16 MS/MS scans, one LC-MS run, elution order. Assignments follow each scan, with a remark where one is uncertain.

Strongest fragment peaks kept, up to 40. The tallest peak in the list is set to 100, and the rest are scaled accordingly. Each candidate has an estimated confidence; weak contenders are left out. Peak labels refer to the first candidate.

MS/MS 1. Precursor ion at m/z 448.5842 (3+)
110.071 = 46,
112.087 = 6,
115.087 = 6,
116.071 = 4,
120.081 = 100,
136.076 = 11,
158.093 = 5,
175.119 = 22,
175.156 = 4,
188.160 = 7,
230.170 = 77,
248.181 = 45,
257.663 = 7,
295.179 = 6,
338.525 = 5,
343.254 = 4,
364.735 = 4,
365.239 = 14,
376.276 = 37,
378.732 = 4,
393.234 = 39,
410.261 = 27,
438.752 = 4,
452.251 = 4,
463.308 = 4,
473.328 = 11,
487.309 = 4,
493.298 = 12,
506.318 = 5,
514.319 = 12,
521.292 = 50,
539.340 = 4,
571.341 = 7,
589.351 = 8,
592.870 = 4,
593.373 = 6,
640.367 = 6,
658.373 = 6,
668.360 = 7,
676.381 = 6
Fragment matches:
376.276	y1 +K(tmt)
463.308	y2 +S
589.351	y4 +GS(-h2o)
295.179	y4^2
676.381	y5 +S
393.234	b1 +(tmt)-Y
521.292	b2 +Q
668.360	b3 +F
514.319	y3-H2O
257.663	y3-H2O^2
571.341	y4-H2O
658.373	y5-H2O
365.239	a1
493.298	a2
640.367	a3
120.081	imm F
136.076	imm Y
230.170	tag ion
Candidates, best first:
1) (tmt)-YQFSGS(-h2o)SK(tmt) (fairly high, 85%)

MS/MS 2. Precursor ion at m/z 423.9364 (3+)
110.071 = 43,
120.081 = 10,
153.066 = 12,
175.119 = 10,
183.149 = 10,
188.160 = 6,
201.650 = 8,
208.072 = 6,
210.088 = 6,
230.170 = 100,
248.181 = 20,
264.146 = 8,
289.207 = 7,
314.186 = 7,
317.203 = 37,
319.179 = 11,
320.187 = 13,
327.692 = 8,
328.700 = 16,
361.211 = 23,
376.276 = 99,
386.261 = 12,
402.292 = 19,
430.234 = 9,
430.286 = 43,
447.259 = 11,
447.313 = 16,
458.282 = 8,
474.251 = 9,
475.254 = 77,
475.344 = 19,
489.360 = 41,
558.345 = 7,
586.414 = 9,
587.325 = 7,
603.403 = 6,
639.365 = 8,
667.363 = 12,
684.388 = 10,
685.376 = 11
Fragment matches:
376.276	y1 +K(tmt)
489.360	y2 +L
586.414	y3 +P
317.203	b1 +(tmt)-S
430.286	b2 +I
558.345	b3 +Q
684.388	b5 +S(-h2o)G
667.363	b5-NH3
289.207	a1
402.292	a2
230.170	tag ion
Candidates, best first:
1) (tmt)-SIQS(-h2o)GPLK(tmt) (fairly high, 90%)

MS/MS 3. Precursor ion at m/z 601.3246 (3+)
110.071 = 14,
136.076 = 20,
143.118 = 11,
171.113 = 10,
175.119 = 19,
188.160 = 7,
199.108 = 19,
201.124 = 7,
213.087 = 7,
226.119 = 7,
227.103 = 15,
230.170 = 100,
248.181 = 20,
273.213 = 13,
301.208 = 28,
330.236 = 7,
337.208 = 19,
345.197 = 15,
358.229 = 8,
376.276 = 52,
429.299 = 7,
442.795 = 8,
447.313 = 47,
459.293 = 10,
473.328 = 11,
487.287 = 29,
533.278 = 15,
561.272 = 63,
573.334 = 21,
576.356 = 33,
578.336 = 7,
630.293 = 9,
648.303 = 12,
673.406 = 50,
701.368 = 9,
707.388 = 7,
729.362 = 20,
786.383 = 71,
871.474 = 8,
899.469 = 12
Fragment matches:
376.276	y1 +K(tmt)
447.313	y2 +A
576.356	y3 +E
673.406	y4 +P
337.208	y4^2
345.197	b1 +(tmt)-N(deam)
561.272	b3 +SE
729.362	b5 +PA
786.383	b6 +G
899.469	b7 +L
429.299	y2-H2O
533.278	a3
701.368	a5
871.474	a7
143.118	int. GL-CO
171.113	int. GL
199.108	int. TP
226.119	int. PAG
227.103	int. EP
230.170	tag ion
Candidates, best first:
1) (tmt)-N(deam)SEPAGLETPEAK(tmt) (high, 99%)

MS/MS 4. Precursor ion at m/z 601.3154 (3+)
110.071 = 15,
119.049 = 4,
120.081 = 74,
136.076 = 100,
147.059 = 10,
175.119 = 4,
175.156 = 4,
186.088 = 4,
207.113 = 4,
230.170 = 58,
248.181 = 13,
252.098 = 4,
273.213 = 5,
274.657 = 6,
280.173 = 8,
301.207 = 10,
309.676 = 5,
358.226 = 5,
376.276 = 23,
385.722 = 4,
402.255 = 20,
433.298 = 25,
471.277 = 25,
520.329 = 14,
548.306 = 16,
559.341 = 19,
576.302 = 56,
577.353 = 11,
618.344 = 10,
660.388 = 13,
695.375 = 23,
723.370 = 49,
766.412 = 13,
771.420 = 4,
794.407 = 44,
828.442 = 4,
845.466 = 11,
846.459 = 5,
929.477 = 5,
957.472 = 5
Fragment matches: -
Candidates, best first: unidentified

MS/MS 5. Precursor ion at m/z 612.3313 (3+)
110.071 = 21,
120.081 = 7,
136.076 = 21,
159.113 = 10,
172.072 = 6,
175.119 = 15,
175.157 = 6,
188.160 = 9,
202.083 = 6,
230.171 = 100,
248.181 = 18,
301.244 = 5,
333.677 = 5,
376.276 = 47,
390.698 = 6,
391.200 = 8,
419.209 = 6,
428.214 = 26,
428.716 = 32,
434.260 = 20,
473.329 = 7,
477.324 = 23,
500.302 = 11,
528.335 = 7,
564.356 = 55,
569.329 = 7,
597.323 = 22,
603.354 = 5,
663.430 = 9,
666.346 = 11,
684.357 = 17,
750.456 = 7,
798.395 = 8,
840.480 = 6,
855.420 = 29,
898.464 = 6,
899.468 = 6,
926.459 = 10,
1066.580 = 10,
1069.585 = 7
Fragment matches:
376.276	y1 +K(tmt)
477.324	y2 +T
564.356	y3 +S
663.430	y4 +V
750.456	y5 +S
434.260	b2 +(tmt)-GF
597.323	b3 +Y
684.357	b4 +S
798.395	b5 +N
855.420	b6 +G
926.459	b7 +A
666.346	b4-H2O
569.329	a3
898.464	a7
172.072	int. NG
202.083	int. SN
120.081	imm F
136.076	imm Y
230.171	tag ion
899.468	a7 iso1
Candidates, best first:
1) (tmt)-GFYSNGAASSVSTK(tmt) as its M+1 isotope (high, 99%)

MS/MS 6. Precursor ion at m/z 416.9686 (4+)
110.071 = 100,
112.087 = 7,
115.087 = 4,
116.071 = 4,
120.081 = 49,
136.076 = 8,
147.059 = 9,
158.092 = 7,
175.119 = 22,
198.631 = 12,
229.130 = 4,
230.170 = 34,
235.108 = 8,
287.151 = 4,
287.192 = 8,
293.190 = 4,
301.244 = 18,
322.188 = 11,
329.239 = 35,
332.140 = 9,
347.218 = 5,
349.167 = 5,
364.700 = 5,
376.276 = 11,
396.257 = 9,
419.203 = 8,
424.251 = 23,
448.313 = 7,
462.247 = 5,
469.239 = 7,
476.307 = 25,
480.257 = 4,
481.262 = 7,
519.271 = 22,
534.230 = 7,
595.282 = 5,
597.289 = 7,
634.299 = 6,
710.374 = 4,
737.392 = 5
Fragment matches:
175.119	y1 +R
349.167	y2 +C[+71.0371]
462.247	y3 +L
519.271	y4 +G
634.299	y5 +N[+0.9840]
469.239	y7^2 +FR
595.282	y9^2 +HD
329.239	b1 +[+229.1629]-V
476.307	b2 +F
364.700	b4^2 +HD
158.092	y1-NH3
332.140	y2-NH3
301.244	a1
448.313	a2
419.203	int. DFR
534.230	int. DFRN[+0.9840]
110.071	imm H
112.087	imm R-NH3
120.081	imm F
230.170	tag ion
Candidates, best first:
1) [+229.1629]-VFHDFRN[+0.9840]GLC[+71.0371]R (fairly high, 90%)

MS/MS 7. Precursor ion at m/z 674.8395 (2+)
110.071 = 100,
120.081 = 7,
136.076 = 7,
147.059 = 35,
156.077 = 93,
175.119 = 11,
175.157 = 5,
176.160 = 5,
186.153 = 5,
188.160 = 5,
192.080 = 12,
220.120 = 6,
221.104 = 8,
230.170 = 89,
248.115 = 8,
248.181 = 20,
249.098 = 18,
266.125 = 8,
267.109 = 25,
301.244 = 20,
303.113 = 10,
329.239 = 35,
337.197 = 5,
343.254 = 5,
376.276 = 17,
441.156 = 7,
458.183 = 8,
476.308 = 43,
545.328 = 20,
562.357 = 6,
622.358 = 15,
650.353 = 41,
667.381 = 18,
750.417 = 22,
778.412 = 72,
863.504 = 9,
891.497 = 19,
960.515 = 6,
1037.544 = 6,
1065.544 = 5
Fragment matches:
156.077	y1 +H
458.183	y3 +C[+71.0371]Q
329.239	b1 +[+229.1629]-V
476.308	b2 +F
650.353	b3 +C[+71.0371]
778.412	b4 +Q
891.497	b5 +I
1065.544	b6 +C[+71.0371]
266.125	y2-H2O
267.109	y2-NH3
441.156	y3-NH3
301.244	a1
622.358	a3
750.417	a4
863.504	a5
1037.544	a6
303.113	int. C[+71.0371]Q
110.071	imm H
120.081	imm F
230.170	tag ion
Candidates, best first:
1) [+229.1629]-VFC[+71.0371]QIC[+71.0371]QH (fairly high, 90%)

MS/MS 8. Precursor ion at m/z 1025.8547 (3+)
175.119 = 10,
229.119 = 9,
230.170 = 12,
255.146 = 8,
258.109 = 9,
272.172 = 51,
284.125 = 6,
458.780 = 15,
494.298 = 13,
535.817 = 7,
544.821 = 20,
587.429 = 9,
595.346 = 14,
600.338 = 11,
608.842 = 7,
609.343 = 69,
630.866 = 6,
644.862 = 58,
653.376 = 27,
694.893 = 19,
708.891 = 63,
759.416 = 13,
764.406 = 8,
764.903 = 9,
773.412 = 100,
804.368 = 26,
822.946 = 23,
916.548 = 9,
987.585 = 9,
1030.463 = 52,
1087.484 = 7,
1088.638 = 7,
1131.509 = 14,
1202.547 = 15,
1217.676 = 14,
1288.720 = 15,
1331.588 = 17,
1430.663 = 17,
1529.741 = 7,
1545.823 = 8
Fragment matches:
175.119	y1 +R
272.172	y2 +P
804.368	y7
1030.463	y9 +PE
1131.509	y10 +T
1202.547	y11 +A
1331.588	y12 +E
1430.663	y13 +V
1529.741	y14 +V
587.429	b1 +[+229.1629]-K[+229.1629]
916.548	b4 +AEE
458.780	b4^2
987.585	b5 +A
494.298	b5^2
1088.638	b6 +T
544.821	b6^2
1217.676	b7 +E
609.343	b7^2
1288.720	b8 +A
644.862	b8^2
708.891	b9^2 +Q
1545.823	b10 +E
773.412	b10^2
822.946	b11^2 +V
255.146	y2-NH3
535.817	b6-H2O^2
600.338	b7-H2O^2
764.406	b10-H2O^2
764.903	b10-NH3^2
229.119	int. EV
258.109	int. QE
284.125	int. PEG
230.170	tag ion
Candidates, best first:
1) [+229.1629]-K[+229.1629]AEEATEAQEVVEATPEGAC[+71.0371]TEPR as its M+1 isotope (fairly high, 90%)

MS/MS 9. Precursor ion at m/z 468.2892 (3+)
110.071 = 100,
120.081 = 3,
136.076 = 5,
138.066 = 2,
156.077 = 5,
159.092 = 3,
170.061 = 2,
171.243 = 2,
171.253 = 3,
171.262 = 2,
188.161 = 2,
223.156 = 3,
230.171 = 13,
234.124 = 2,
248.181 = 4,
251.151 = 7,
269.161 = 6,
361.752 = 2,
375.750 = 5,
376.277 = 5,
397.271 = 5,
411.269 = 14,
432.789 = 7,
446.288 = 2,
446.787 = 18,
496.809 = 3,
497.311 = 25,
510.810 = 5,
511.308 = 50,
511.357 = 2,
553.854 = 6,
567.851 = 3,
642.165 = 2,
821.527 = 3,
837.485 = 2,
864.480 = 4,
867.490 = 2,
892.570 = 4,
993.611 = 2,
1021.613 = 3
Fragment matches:
269.161	y2 +HL
375.750	b2^2 +(tmt)-K(tmt)Y
821.527	b3 +A
411.269	b3^2
892.570	b4 +A
446.787	b4^2
1021.613	b5 +E
511.308	b5^2
567.851	b6^2 +L
251.151	y2-H2O
993.611	a5
110.071	imm H
136.076	imm Y
230.171	tag ion
Candidates, best first:
1) (tmt)-K(tmt)YAAELHL (fairly high, 90%)

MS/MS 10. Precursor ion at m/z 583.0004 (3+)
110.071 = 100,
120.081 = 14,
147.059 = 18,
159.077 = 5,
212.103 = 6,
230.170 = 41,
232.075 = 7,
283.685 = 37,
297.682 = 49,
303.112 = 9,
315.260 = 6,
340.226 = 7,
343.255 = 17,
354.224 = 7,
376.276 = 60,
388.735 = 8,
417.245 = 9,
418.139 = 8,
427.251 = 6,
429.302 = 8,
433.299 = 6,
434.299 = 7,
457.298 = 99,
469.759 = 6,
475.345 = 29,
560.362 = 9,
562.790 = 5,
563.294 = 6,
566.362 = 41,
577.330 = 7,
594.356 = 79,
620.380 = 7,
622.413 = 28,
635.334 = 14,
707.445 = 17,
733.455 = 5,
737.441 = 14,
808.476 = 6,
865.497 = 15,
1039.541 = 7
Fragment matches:
376.276	y1 +K[+229.1629]
475.345	y2 +V
622.413	y3 +F
737.441	y4 +D
808.476	y5 +A
865.497	y6 +G
1039.541	y7 +C[+71.0371]
343.255	b1 +[+229.1629]-L
457.298	b2 +N
594.356	b3 +H
297.682	b3^2
707.445	b4 +L
354.224	b4^2
469.759	b6^2 +C[+71.0371]G
562.790	b8^2 +AD
577.330	b3-NH3
315.260	a1
429.302	a2
566.362	a3
232.075	int. C[+71.0371]G
303.112	int. C[+71.0371]GA
418.139	int. C[+71.0371]GAD
110.071	imm H
120.081	imm F
230.170	tag ion
563.294	b8^2 iso1
Candidates, best first:
1) [+229.1629]-LNHLC[+71.0371]GADFVK[+229.1629] as its M+1 isotope (fairly high, 90%)

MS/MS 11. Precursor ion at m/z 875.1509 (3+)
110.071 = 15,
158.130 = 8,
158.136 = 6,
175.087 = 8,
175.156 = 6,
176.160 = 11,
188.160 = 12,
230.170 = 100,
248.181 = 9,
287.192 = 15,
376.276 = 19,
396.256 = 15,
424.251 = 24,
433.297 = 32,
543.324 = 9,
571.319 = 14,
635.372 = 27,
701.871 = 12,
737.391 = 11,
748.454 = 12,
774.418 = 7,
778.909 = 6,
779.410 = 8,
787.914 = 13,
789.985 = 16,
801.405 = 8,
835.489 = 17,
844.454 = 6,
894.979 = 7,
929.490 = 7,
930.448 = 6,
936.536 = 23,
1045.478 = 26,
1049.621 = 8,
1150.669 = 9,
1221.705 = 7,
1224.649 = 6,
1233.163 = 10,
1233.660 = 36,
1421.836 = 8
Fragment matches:
376.276	y1 +K(tmt)
433.297	y2 +G
635.372	y3 +W(ox)
748.454	y4 +L
835.489	y5 +S
936.536	y6 +T
1049.621	y7 +I
1150.669	y8 +T
1221.705	y9 +A
789.985	y10^2 +K(tmt)
287.192	b1 +(tmt)-G
424.251	b2 +H
571.319	b3 +F
801.405	b5 +TE
930.448	b6 +E
1045.478	b7 +D
701.871	b8^2 +K(tmt)
737.391	b9^2 +A
787.914	b10^2 +T
844.454	b11^2 +I
894.979	b12^2 +T
778.909	b10-H2O^2
929.490	b13-H2O^2
396.256	a2
543.324	a3
110.071	imm H
230.170	tag ion
779.410	b10-H2O^2 iso1
Candidates, best first:
1) (tmt)-GHFTEEDK(tmt)ATITSLW(ox)GK(tmt) (fairly high, 90%)

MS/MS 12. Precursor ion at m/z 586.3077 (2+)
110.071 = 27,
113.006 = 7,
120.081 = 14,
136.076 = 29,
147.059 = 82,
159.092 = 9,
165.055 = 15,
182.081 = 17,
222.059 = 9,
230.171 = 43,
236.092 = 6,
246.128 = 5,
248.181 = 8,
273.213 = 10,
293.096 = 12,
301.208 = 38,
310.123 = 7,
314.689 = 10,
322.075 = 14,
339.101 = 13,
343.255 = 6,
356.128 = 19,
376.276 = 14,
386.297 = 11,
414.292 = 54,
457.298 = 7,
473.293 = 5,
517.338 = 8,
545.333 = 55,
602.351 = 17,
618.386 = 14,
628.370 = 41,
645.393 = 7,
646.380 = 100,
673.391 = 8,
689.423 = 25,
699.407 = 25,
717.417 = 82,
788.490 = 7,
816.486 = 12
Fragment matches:
182.081	y1 +Y
356.128	y2 +C[+71.0371]
301.208	b1 +[+229.1629]-A
414.292	b2 +L
545.333	b3 +M
646.380	b4 +T
717.417	b5 +A
816.486	b6 +V
628.370	b4-H2O
699.407	b5-H2O
273.213	a1
386.297	a2
517.338	a3
618.386	a4
689.423	a5
788.490	a6
136.076	imm Y
230.171	tag ion
Candidates, best first:
1) [+229.1629]-ALMTAVC[+71.0371]Y (fairly high, 90%)

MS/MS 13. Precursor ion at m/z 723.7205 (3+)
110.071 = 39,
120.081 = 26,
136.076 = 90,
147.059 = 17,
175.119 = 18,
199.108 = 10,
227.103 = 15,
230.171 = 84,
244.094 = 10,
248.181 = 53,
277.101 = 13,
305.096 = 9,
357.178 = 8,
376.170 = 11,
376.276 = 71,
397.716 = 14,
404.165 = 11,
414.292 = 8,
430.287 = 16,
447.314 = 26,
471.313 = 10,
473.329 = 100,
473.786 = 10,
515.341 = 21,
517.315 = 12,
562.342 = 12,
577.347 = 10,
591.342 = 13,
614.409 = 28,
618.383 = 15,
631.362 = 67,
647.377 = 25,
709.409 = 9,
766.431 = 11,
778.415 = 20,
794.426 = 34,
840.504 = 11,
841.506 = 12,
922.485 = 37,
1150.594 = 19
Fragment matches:
376.276	y1 +K[+229.1629]
473.329	y2 +P
647.377	y3 +C[+71.0371]
778.415	y4 +M
430.287	b2 +[+229.1629]-SL
517.315	b3 +S
631.362	b4 +N
794.426	b5 +Y
922.485	b6 +Q
1150.594	b8 +LD
766.431	a5
244.094	int. DQ
357.178	int. QLD
136.076	imm Y
230.171	tag ion
Candidates, best first:
1) [+229.1629]-SLSNYQLDQLMC[+71.0371]PK[+229.1629] (fairly high, 90%)

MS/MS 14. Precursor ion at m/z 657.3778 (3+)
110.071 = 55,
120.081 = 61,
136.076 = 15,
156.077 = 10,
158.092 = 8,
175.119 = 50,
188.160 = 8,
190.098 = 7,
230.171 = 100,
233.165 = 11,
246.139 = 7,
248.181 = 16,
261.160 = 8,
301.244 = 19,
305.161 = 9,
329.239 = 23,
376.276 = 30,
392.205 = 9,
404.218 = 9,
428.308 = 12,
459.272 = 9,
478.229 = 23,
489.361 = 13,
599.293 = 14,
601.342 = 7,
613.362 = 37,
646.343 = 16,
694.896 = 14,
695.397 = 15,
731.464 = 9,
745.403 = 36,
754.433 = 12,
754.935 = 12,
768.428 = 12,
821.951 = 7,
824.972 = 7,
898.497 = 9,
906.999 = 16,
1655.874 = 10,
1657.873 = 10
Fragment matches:
175.119	y1 +R
745.403	y5
329.239	b1 +(tmt)-V
428.308	b2 +V
613.362	b7^2
694.896	b8^2 +Y
768.428	b9^2 +F
824.972	b10^2 +L
898.497	b11^2 +F
158.092	y1-NH3
305.161	y2-NH3
301.244	a1
233.165	int. FL-CO
261.160	int. FL
120.081	imm F
136.076	imm Y
230.171	tag ion
695.397	b8^2 iso1
Candidates, best first:
1) (tmt)-VVLD(-h2o)DK(tmt)DYFLFR (very low, 30%)
2) (tmt)-VVLDD(-h2o)K(tmt)DYFLFR (very low, 30%)
3) (tmt)-VVLDDK(tmt)D(-h2o)YFLFR (very low, 30%)

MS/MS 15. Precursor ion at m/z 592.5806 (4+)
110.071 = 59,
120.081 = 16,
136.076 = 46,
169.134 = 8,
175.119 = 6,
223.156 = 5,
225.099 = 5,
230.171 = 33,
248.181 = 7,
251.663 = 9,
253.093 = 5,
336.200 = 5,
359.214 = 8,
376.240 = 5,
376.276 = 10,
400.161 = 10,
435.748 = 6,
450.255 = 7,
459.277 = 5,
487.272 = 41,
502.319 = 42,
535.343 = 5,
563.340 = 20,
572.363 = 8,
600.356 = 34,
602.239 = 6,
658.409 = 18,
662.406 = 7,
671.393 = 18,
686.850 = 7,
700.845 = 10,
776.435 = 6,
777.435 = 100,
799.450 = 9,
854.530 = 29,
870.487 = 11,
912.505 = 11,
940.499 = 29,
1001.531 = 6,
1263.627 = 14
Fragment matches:
376.276	y1 +K(tmt)
502.319	y3 +GS(-h2o)
251.663	y3^2
658.409	y5 +GV
854.530	y7 +PV
359.214	b1 +(tmt)-E
487.272	b2 +Q
600.356	b3 +L
671.393	b4 +A
799.450	b5 +Q
870.487	b6 +A
1001.531	b7 +M
1263.627	b9 +FD
700.845	b10^2 +H
459.277	a2
572.363	a3
225.099	int. DH-CO
253.093	int. DH
400.161	int. FDH
110.071	imm H
120.081	imm F
230.171	tag ion
Candidates, best first:
1) (tmt)-EQLAQAMFDHIPVGVGS(-h2o)K(tmt) (fairly high, 90%)

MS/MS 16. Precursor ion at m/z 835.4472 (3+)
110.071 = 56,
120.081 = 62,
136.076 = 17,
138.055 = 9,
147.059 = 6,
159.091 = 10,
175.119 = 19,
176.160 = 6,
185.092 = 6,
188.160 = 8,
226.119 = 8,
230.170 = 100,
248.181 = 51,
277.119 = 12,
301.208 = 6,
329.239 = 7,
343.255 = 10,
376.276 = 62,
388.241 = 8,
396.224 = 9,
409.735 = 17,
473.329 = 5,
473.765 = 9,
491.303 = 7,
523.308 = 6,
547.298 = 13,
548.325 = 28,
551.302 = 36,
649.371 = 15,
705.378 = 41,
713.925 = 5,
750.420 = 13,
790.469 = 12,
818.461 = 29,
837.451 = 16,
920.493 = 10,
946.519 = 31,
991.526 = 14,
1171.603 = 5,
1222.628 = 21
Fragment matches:
376.276	y1 +K(tmt)
491.303	y2 +D
548.325	y3 +G
649.371	y4 +T
750.420	y5 +T
837.451	y6 +S
301.208	b1 +(tmt)-A
388.241	b2 +S
551.302	b3 +Y
705.378	b5 +PG
818.461	b6 +L
946.519	b7 +Q
1222.628	b9 +FE
920.493	y7-CH4SO
991.526	y8-CH4SO
523.308	a3
790.469	a6
277.119	int. FE
396.224	int. PGLQ
120.081	imm F
136.076	imm Y
230.170	tag ion
Candidates, best first:
1) (tmt)-ASYPGLQFEIIAM(ox)STTGDK(tmt) as its M+1 isotope (high, 99%)

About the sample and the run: The sample originates from Homo sapiens. The study asks how homozygous knockout of HBB in the human erythroid progenitor cell line HUDEP2 leads to up-regulation of HBG1/2 (fetal globin). Wild-type and HBB-knockout cells (three biological replicates each) were compared by ATAC-seq, RNA-seq, TMT-labelled proteomics and TiO2-enriched phosphoproteomics. The sample: strain: HUDEP2; material: cells; mixed conditions: wild type and HBB knockout. The peptides result from digestion with trypsin. Instrument: LTQ Orbitrap (fragmentation by HCD).